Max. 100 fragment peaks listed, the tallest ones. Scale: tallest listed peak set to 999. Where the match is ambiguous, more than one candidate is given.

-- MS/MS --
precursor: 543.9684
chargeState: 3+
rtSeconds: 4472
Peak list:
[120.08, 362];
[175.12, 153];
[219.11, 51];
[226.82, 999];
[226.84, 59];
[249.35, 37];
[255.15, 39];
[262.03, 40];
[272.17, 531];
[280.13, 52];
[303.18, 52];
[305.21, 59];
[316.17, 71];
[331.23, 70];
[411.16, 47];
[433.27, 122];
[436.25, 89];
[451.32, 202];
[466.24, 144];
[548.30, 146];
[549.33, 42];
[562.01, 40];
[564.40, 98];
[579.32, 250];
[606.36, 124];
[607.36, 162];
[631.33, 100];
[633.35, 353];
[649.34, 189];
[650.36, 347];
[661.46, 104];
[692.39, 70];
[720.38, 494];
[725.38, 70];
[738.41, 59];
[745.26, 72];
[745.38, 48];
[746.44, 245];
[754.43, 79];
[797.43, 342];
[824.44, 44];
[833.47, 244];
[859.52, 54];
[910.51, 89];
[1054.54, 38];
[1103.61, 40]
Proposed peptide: [+304.2071]-QDTALFALYQR
Chance of being right: 0.99
Mods: a TMTpro tag on the N-terminus
Monoisotopic mass: 1628.8847 Da
Explained intensity: 44%
Backbone bonds with an ion: 10 of 10
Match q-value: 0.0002
Neutral mass: 1628.883 Da
Order taken from the database: none
Matched peaks: {"imm F": 120.08, "y1": 175.12, "internal-FA": 219.11, "y2": 303.18, "tag ion": 305.21, "b1": 433.27, "y3": 466.24, "b2": 548.30, "y4": 579.32, "b3-H2O": 631.33, "b3": 649.34, "y5": 650.36, "b4": 720.38, "y6": 797.43, "b5": 833.47, "y7": 910.51}

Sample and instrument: Peptides were generated by digestion with trypsin. Spectra from Orbitrap Fusion Lumos.